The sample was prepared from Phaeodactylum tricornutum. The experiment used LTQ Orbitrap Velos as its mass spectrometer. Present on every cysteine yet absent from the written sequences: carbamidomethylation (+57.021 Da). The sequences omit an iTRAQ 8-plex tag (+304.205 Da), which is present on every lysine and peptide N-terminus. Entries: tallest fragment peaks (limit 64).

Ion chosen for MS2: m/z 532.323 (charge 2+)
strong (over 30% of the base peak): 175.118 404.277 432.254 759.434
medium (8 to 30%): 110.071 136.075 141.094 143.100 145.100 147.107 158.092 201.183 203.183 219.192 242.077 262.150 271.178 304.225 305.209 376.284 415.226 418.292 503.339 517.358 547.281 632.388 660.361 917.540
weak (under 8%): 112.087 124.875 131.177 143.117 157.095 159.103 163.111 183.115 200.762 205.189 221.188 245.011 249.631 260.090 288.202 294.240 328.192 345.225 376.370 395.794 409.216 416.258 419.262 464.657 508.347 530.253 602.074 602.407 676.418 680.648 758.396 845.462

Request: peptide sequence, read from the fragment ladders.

For the precursor at m/z 532.323 in charge state 2+, the neutral mass is 1062.631 Da.

The y series is read from the C-terminus and starts from water plus a proton (19.018):
y1 175.118: +156.100 = R
y2 288.202: +113.084 = L/I
y3 345.225: +57.023 = G
y4 432.254: +87.029 = S
y5 547.281: +115.027 = D
y6 660.361: +113.080 = L/I
Delta (MH+ - last y): 403.28 = V with the terminal +304.21

Take a proton (1.007) as the start and read the b series from the N-terminus:
b1 404.277: +403.270 = V with the terminal +304.21
b2 517.358: +113.081 = L/I
b3 632.388: +115.030 = D

The matching sequence is VLDSGLR, which has a calculated mass of 1062.634 Da. The steps do not tell L from I, so the letters chosen there are not shown by the ladders.

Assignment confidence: 99%
Peak assignments:
immonium R-NH3 112.087
y1-NH3 158.092
y1 175.118
int DSG-H2O 242.077
int DSG 260.090
y2-NH3 271.178
y2 288.202
whole tag 305.209
y3-NH3 328.192
y3 345.225
a1 376.284
b1 404.277
y4-NH3 415.226
y4 432.254
b2 517.358
y5-NH3 530.253
y5 547.281
b3 632.388
y6 660.361